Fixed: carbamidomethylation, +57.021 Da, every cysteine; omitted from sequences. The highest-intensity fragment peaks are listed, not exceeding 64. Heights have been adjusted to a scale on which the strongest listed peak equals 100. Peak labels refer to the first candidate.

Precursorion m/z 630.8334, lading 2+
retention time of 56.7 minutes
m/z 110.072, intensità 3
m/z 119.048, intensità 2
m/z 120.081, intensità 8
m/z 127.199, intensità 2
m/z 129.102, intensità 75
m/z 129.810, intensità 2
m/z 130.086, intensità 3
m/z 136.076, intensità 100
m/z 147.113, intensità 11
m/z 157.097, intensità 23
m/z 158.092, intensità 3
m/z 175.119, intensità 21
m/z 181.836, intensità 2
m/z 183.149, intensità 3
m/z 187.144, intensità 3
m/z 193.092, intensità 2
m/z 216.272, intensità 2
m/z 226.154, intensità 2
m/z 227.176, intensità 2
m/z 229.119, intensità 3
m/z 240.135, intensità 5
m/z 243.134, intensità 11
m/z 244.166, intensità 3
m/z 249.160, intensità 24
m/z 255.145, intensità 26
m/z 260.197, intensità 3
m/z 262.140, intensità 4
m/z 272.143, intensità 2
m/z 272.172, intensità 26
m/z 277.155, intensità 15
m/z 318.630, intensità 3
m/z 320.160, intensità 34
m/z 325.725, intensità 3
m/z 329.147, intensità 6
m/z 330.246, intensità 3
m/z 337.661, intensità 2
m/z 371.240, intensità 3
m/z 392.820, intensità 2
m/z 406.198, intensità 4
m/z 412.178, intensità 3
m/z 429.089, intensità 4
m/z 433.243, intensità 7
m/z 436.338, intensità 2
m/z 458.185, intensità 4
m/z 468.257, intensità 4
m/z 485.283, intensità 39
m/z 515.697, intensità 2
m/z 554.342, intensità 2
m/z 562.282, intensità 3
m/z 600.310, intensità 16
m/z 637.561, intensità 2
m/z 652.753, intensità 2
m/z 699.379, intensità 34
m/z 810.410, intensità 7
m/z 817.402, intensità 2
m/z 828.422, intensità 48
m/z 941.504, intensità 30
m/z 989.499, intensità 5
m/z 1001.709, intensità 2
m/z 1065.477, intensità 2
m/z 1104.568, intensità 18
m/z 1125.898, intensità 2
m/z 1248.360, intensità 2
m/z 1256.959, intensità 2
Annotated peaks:
175.119 → y1
272.172 → y2
371.240 → y3
485.283 → y4
600.310 → y5
699.379 → y6
828.422 → y7
941.504 → y8
1104.568 → y9
157.097 → b1
320.160 → b2
433.243 → b3
562.282 → b4
989.499 → b8
158.092 → y1-NH3
255.145 → y2-NH3
468.257 → y4-NH3
810.410 → y7-H2O
406.198 → y7-NH3++
129.102 → a1
229.119 → internal EV
243.134 → internal LE
249.160 → internal YL-CO
277.155 → internal YL
329.147 → internal VDN
458.185 → internal EVDN
136.076 → imm(Y)
Likeliest peptide: [Carbamyl]-IYLEVDNVPR (99%)
PTMs: carbamylation on the N-terminus
Molecular formula: C56H89N15O18
Share of listed intensity explained: 84%
Backbone bonds with an ion: 9 of 9
Protein match: Diacylglycerol kinase alpha (DGKA, P23743)
Species: Homo sapiens
Residues whose order the peaks leave open: none

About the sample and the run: Sampled organism(s): Homo sapiens. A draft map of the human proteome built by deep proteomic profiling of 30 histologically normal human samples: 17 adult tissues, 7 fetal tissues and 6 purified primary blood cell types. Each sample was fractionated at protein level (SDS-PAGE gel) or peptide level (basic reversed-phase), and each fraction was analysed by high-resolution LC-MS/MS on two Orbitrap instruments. The sample: clinical group: histologically normal; time: adult; material: CD4+ T cells; extract: basic reversed-phase peptide fractionation; method: basic reversed-phase fractionation, LTQ Orbitrap Velos; fraction: 05. Digest: trypsin. Fragmentation was done with HCD.